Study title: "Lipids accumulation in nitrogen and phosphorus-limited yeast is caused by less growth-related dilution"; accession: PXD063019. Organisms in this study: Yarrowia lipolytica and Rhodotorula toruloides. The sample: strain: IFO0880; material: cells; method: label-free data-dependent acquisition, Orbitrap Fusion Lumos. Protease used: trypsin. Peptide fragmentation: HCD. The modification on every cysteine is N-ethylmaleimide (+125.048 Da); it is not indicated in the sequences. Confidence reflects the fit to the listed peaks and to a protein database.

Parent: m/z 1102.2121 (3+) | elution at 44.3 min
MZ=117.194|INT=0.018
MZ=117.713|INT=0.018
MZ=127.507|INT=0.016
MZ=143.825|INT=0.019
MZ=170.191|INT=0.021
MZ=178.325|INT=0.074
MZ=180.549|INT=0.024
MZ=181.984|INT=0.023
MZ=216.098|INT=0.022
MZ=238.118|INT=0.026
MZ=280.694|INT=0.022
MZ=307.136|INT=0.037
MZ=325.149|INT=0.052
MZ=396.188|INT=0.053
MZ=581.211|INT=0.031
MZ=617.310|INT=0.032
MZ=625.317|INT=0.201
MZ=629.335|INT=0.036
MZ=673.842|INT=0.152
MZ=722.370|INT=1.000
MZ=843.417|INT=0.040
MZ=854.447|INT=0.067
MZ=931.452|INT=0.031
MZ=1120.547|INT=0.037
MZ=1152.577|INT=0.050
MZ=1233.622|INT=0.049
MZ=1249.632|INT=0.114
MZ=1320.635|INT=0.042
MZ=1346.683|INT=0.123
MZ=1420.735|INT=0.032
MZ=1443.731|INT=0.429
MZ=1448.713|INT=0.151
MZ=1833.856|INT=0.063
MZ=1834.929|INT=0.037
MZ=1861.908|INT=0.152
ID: DAGPPRPSPSSALSQPSASAPPPPSNPQPASQAR
P(correct): 90%
PTMs: none
Calculated monoisotopic mass: 3303.6232 Da
Precursor error: -2.6 ppm
Intensity explained: 83%
Precursor neutral mass: 3303.614 Da
Peaks accounted for:
m/z 216.098: a3
m/z 396.188: int(PPSN)
m/z 617.310: b13(2+)
m/z 625.317: y12(2+)
m/z 629.335: y6
m/z 673.842: y13(2+)
m/z 722.370: y14(2+)
m/z 843.417: b18-18(2+)
m/z 854.447: y8
m/z 931.452: b20(2+)
m/z 1120.547: b12
m/z 1152.577: y11
m/z 1233.622: b13
m/z 1249.632: y12
m/z 1346.683: y13
m/z 1443.731: y14
m/z 1448.713: b15
m/z 1861.908: b20